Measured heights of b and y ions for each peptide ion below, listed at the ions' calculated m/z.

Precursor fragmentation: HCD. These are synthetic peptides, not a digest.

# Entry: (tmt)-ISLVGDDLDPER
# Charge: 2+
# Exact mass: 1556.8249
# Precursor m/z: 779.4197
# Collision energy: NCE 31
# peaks
175.119 : 0.140 "y1"
343.254 : 0.110 "b1"
401.214 : 1.000 "y3"
430.286 : 0.060 "b2"
543.370 : 0.070 "b3"
629.325 : 0.090 "y5"
642.439 : 0.070 "b4"
699.460 : 0.010 "b5"
744.352 : 0.060 "y6"
814.487 : 0.070 "b6"
916.401 : 0.020 "y8"
929.514 : 0.080 "b7"
1015.469 : 0.020 "y9"
1042.598 : 0.010 "b8"
1157.625 : 0.230 "b9"
1215.585 : 0.020 "y11"
END

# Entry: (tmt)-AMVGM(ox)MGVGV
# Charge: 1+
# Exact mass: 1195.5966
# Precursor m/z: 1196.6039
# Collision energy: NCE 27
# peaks
301.207 : 0.230 "b1"
432.248 : 0.440 "b2"
531.316 : 0.820 "b3"
588.338 : 0.250 "b4"
666.295 : 0.030 "y7"
735.373 : 0.400 "b5"
866.414 : 0.500 "b6"
896.404 : 0.080 "y9"
923.435 : 0.380 "b7"
1022.503 : 1.000 "b8"
1079.525 : 0.260 "b9"
END

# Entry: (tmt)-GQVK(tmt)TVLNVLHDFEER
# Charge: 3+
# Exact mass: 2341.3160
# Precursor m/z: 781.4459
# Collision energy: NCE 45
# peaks
175.119 : 0.930 "y1"
287.192 : 0.260 "b1"
304.162 : 0.600 "y2"
415.250 : 0.480 "b2"
416.683 : 0.050 "y6++"
433.204 : 0.050 "y3"
436.292 : 0.280 "b4++"
486.816 : 0.470 "b5++"
514.319 : 0.250 "b3"
536.350 : 0.500 "b6++"
580.273 : 0.930 "y4"
592.892 : 0.370 "b7++"
649.913 : 1.000 "b8++"
695.299 : 0.220 "y5"
699.448 : 0.270 "b9++"
755.990 : 0.070 "b10++"
832.358 : 0.220 "y6"
871.577 : 0.090 "b4"
945.442 : 0.160 "y7"
972.624 : 0.120 "b5"
1044.511 : 0.080 "y8"
1071.693 : 0.080 "b6"
1158.554 : 0.110 "y9"
1271.638 : 0.130 "y10"
1298.820 : 0.080 "b8"
1370.706 : 0.060 "y11"
1471.754 : 0.100 "y12"
END

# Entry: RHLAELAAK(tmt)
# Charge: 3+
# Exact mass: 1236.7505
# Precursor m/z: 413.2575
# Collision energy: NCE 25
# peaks
204.129 : 0.050 "b3++"
224.160 : 0.050 "y2++"
239.648 : 0.140 "b4++"
259.679 : 0.030 "y3++"
294.167 : 0.080 "b2"
304.169 : 0.440 "b5++"
316.221 : 0.020 "y4++"
360.711 : 0.420 "b6++"
376.276 : 0.560 "y1"
396.230 : 0.120 "b7++"
407.251 : 0.100 "b3"
431.748 : 0.010 "b8++"
447.313 : 1.000 "y2"
478.288 : 0.130 "b4"
518.350 : 0.670 "y3"
541.332 : 0.020 "y8++"
607.331 : 0.810 "b5"
631.434 : 0.100 "y4"
720.415 : 0.260 "b6"
760.477 : 0.030 "y5"
791.452 : 0.070 "b7"
END

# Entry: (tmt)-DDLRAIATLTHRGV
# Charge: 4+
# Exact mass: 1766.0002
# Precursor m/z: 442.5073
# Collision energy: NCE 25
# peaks
234.638 : 0.062 "y4++"
285.161 : 0.109 "y5++"
331.209 : 0.031 "y3"
341.703 : 0.031 "y6++"
436.602 : 1.000 "y12+++"
457.269 : 0.031 "b6++"
460.224 : 0.672 "b2"
468.268 : 0.188 "y4"
492.787 : 0.094 "b7++"
543.311 : 0.328 "b8++"
569.315 : 0.250 "y5"
599.853 : 0.172 "b9++"
650.377 : 0.031 "b10++"
682.399 : 0.031 "y6"
END

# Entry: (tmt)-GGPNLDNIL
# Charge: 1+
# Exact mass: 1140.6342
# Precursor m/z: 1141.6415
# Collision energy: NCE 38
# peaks
287.192 : 0.360 "b1"
344.213 : 0.560 "b2"
441.266 : 0.070 "b3"
555.309 : 0.850 "b4"
668.393 : 0.250 "b5"
783.420 : 1.000 "b6"
897.463 : 0.690 "b7"
1010.547 : 0.080 "b8"
END

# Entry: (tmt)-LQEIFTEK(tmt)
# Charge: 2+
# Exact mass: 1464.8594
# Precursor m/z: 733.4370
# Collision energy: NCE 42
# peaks
343.254 : 0.670 "b1"
376.276 : 0.550 "y1"
471.313 : 0.490 "b2"
505.318 : 0.230 "y2"
600.355 : 1.000 "b3"
606.366 : 0.340 "y3"
713.440 : 0.410 "b4"
753.434 : 0.330 "y4"
860.508 : 0.190 "b5"
866.518 : 0.130 "y5"
961.556 : 0.080 "b6"
995.561 : 0.080 "y6"
1090.598 : 0.060 "b7"
1123.620 : 0.070 "y7"
END

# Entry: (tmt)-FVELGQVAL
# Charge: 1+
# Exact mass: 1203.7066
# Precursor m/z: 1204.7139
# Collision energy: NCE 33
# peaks
377.239 : 0.450 "b1"
476.307 : 0.400 "b2"
605.350 : 1.000 "b3"
718.434 : 0.470 "b4"
775.455 : 0.390 "b5"
903.514 : 0.890 "b6"
1002.582 : 0.460 "b7"
1073.619 : 0.230 "b8"
END

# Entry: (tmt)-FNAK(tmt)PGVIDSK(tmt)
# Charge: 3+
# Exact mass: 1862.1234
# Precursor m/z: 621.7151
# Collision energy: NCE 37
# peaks
376.276 : 0.204 "y1"
377.239 : 0.204 "b1"
460.292 : 0.611 "b4++"
463.308 : 1.000 "y2"
491.282 : 0.259 "b2"
537.329 : 0.259 "b6++"
562.319 : 0.222 "b3"
578.335 : 0.370 "y3"
586.863 : 0.259 "b7++"
643.405 : 0.093 "b8++"
651.413 : 0.093 "y8++"
686.932 : 0.074 "y9++"
691.419 : 0.352 "y4"
700.919 : 0.370 "b9++"
743.953 : 0.148 "y10++"
847.509 : 0.148 "y6"
919.577 : 0.130 "b4"
944.561 : 0.981 "y7"
1073.651 : 0.019 "b6"
1400.830 : 0.019 "b9"
END

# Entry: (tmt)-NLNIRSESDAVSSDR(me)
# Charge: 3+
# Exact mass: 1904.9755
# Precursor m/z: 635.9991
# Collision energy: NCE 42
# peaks
189.135 : 1.000 "y1"
304.162 : 0.040 "y2"
344.213 : 0.260 "b1"
391.194 : 0.040 "y3"
420.766 : 0.090 "b5++"
457.297 : 0.220 "b2"
464.282 : 0.020 "b6++"
478.226 : 0.180 "y4"
571.340 : 0.470 "b3"
577.294 : 0.090 "y5"
629.833 : 0.390 "b9++"
648.331 : 0.370 "y6"
665.352 : 0.140 "b10++"
684.424 : 0.090 "b4"
714.886 : 0.050 "b11++"
758.402 : 0.030 "b12++"
763.358 : 0.080 "y7"
850.390 : 0.160 "y8"
859.431 : 0.030 "b14++"
979.433 : 0.030 "y9"
1066.465 : 0.100 "y10"
1258.659 : 0.030 "b9"
END

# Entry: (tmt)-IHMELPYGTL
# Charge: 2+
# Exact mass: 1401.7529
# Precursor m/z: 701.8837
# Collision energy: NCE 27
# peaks
132.102 : 0.020 "y1"
233.150 : 0.110 "y2"
290.171 : 0.030 "y3"
343.254 : 0.030 "b1"
427.244 : 0.570 "b5++"
453.234 : 0.020 "y4"
475.770 : 0.350 "b6++"
480.313 : 0.070 "b2"
550.287 : 0.640 "y5"
557.302 : 0.170 "b7++"
585.813 : 0.250 "b8++"
611.354 : 0.050 "b3"
636.336 : 0.170 "b9++"
663.371 : 0.060 "y6"
740.396 : 0.300 "b4"
853.480 : 1.000 "b5"
1113.596 : 0.070 "b7"
1170.618 : 0.060 "b8"
END

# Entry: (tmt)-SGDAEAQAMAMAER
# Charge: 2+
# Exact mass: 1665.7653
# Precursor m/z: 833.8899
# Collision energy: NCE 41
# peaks
175.119 : 1.000 "y1"
304.162 : 0.050 "y2"
317.202 : 0.180 "b1"
374.224 : 0.060 "b2"
375.199 : 0.100 "y3"
489.251 : 0.780 "b3"
506.239 : 0.140 "y4"
560.288 : 0.270 "b4"
577.276 : 0.100 "y5"
689.330 : 0.790 "b5"
708.317 : 0.070 "y6"
760.367 : 0.390 "b6"
779.354 : 0.140 "y7"
888.426 : 0.340 "b7"
907.412 : 0.050 "y8"
959.463 : 0.340 "b8"
978.450 : 0.240 "y9"
1090.504 : 0.120 "b9"
1107.492 : 0.050 "y10"
1161.541 : 0.110 "b10"
1178.529 : 0.340 "y11"
1350.578 : 0.050 "y13"
END